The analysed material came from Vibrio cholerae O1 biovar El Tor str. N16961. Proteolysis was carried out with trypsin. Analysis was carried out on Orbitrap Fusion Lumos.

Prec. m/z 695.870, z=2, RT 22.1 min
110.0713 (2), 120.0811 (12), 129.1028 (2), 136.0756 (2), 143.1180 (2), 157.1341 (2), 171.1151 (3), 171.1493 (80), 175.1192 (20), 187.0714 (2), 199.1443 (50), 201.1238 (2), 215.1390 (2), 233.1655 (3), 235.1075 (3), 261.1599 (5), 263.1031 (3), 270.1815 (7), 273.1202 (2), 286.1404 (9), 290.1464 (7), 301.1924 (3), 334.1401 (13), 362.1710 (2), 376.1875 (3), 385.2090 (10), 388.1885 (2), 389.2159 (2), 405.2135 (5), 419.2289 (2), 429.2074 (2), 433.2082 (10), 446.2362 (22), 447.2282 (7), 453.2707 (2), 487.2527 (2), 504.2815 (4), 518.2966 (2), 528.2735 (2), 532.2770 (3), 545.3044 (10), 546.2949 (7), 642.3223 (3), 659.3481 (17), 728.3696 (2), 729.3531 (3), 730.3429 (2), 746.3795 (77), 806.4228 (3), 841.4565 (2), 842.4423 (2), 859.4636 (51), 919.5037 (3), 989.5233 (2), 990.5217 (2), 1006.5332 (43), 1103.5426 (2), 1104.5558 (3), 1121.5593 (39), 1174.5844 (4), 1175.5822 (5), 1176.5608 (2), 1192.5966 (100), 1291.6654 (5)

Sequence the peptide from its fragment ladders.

The neutral mass is 1389.725 Da for the 2+ precursor at m/z 695.870.

Series: y; read from: C-terminus; start: water plus a proton (19.018):
y1 175.1192: +156.1014 = R
y2 290.1464: +115.0272 = D
y3 389.2159: +99.0695 = V
y4 446.2362: +57.0203 = G
y5 545.3044: +99.0682 = V
y6 659.3481: +114.0437 = N
y7 746.3795: +87.0314 = S
y8 859.4636: +113.0841 = L/I
y9 1006.5332: +147.0696 = F
y10 1121.5593: +115.0261 = D
y11 1192.5966: +71.0373 = A
y12 1291.6654: +99.0688 = V
Step from the final y ion to the whole peptide (MH+): 99.07 = V

The b series is read from the N-terminus and starts from a proton (1.007):
b2 199.1443: +198.1370 = maybe V + V
b3 270.1815: +71.0372 = A
b4 385.2090: +115.0275 = D
b5 532.2770: +147.0680 = F

VVADFLSNVGVDR is the matched peptide, and its calculated mass is 1389.725 Da. Note that the steps do not separate L from I.

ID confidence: 99%
Fragment ions: 175.12 -> y(1), 290.15 -> y(2), 389.22 -> y(3), 446.24 -> y(4), 545.30 -> y(5), 659.35 -> y(6), 746.38 -> y(7), 859.46 -> y(8), 1006.53 -> y(9), 1121.56 -> y(10), 1192.60 -> y(11), 1291.67 -> y(12), 199.14 -> b(2), 270.18 -> b(3), 385.21 -> b(4), 532.28 -> b(5), 273.12 -> y(2)-NH3, 429.21 -> y(4)-NH3, 528.27 -> y(5)-NH3, 642.32 -> y(6)-NH3, 728.37 -> y(7)-H2O, 729.35 -> y(7)-NH3, 841.46 -> y(8)-H2O, 842.44 -> y(8)-NH3, 1103.54 -> y(10)-H2O, 1174.58 -> y(11)-H2O, 171.15 -> a(2), 504.28 -> a(5), 187.07 -> int(AD), 201.12 -> int(LS), 233.17 -> int(FL-CO), 235.11 -> int(DF-CO), 261.16 -> int(FL), 263.10 -> int(DF), 286.14 -> int(VAD), 334.14 -> int(ADF), 376.19 -> int(DFL), 433.21 -> int(VADF), 120.08 -> immonium F, 1175.58 -> y(11)-H2O 13C